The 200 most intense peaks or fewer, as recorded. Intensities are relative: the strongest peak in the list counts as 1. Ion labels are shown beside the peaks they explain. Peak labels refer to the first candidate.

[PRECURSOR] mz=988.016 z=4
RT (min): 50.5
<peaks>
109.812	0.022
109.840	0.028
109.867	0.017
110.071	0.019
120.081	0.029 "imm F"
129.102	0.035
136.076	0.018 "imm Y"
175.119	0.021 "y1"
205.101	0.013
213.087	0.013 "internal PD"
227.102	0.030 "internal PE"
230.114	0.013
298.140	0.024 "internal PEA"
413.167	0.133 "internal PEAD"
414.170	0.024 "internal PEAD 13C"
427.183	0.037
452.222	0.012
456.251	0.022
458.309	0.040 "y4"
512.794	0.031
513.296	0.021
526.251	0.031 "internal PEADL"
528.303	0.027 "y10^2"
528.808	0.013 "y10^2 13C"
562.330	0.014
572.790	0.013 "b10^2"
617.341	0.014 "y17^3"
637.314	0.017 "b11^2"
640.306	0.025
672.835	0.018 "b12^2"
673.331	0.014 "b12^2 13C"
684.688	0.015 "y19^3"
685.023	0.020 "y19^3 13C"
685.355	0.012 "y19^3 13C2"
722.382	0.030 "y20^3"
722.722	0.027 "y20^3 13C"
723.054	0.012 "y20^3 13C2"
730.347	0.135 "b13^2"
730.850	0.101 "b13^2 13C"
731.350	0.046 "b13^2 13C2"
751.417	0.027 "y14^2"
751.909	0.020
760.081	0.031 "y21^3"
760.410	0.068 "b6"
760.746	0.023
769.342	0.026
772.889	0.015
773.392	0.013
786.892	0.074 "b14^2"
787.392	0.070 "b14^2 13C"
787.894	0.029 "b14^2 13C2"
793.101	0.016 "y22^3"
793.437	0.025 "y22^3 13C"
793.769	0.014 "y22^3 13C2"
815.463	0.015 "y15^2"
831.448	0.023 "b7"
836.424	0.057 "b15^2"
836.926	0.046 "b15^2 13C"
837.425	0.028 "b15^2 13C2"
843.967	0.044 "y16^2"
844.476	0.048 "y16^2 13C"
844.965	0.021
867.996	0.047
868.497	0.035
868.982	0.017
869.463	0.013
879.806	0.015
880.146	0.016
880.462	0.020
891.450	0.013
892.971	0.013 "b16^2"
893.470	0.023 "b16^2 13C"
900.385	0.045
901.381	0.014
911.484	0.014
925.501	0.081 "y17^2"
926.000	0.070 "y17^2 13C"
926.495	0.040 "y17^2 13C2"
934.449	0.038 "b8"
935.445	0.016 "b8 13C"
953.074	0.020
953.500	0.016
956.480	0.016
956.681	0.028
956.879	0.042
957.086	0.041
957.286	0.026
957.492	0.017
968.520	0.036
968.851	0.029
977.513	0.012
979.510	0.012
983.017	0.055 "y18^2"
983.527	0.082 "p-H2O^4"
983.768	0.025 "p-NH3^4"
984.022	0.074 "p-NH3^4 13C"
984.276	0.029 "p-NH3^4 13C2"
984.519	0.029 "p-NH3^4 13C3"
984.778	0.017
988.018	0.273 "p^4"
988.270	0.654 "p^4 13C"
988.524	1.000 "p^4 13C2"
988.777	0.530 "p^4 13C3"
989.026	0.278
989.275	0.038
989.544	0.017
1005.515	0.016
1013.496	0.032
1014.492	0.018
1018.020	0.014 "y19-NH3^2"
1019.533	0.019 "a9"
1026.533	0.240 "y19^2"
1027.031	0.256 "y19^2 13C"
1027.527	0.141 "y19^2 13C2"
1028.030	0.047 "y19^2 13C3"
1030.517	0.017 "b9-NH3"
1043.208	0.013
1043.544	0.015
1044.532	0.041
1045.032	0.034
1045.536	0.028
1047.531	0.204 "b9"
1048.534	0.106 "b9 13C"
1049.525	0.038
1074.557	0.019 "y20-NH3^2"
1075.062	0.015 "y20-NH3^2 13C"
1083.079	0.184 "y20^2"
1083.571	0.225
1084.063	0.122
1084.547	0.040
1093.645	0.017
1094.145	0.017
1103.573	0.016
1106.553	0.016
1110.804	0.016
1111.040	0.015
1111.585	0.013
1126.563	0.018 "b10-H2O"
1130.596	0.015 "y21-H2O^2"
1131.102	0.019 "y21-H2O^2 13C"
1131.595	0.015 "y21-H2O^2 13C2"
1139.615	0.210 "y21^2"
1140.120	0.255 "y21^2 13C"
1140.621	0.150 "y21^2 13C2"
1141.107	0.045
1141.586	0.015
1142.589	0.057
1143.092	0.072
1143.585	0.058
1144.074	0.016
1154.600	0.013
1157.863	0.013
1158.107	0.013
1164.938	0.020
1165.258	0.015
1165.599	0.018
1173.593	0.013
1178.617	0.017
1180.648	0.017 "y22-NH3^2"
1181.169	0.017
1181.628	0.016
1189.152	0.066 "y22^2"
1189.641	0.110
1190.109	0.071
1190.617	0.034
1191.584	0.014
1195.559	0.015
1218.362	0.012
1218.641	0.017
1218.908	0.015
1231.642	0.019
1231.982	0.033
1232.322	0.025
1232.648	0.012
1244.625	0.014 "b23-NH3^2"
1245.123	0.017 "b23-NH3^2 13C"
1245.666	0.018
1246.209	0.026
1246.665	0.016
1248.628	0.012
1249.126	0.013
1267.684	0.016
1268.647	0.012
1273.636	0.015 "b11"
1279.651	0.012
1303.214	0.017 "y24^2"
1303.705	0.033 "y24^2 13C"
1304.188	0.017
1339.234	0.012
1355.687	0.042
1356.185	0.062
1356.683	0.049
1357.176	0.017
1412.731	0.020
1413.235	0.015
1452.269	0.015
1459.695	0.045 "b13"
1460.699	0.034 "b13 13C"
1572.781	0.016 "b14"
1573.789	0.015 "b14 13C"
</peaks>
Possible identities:
1. FLERVDACLPEADLVLLSDYGKGLFEGRTAPDVIAR	very strong, 99%
Molecular formula: C177H282N46O54S
Calculated mass: 3948.0455 Da
Backbone bonds with an ion: 20 of 35

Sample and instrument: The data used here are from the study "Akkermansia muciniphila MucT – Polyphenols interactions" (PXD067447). The sample derives from Akkermansia muciniphila ATCC BAA-835. Sample conditions: strain: MucT (ATCC BAA-835); material: cells; medium: basal medium; treatment: vehicle control; time: 21 h. Enzyme: trypsin. Mass spectrometer: Orbitrap Exploris 480. Fragmentation method: HCD.